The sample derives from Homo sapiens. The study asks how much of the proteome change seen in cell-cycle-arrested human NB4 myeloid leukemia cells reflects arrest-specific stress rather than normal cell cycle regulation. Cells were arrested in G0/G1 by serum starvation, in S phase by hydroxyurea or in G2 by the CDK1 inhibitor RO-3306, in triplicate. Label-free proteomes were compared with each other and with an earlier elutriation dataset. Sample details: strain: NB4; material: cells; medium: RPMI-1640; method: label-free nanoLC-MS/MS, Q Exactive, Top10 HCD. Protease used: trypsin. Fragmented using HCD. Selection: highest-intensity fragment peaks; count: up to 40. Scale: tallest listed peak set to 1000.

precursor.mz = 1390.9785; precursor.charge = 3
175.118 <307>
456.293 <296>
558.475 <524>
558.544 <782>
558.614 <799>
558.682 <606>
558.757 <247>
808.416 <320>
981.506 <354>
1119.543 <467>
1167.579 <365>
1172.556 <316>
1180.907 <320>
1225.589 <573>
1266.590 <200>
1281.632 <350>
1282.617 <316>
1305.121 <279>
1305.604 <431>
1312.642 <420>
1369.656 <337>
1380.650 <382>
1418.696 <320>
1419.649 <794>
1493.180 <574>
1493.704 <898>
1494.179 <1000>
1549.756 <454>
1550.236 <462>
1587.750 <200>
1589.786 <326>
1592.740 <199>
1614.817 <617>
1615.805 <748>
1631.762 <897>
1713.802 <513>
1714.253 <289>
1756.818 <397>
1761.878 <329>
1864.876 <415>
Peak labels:
175.118	y1
456.293	y4
981.506	y8
1167.579	y9
1282.617	y10
1615.805	y13
808.416	y13^2
1119.543	y19^2
1225.589	y21^2
1305.604	y22^2
1493.704	y25^2
1550.236	y26^2
1631.762	y27^2
1756.818	y29^2
Matches:
1. GGVTENTSYYIFTQC[Carbamidomethyl]PDGAFEAFPVHN[Deamidated]WYNFTPLAR | tentative, 60%
2. GGVTENTSYYIFTQC[Carbamidomethyl]PDGAFEAFPVHNWYNFTPLAR picked at isotope +1 | speculative, 30%
From protein: General transcription factor IIF subunit 1 (GTF2F1, P35269) | Residues: 116-151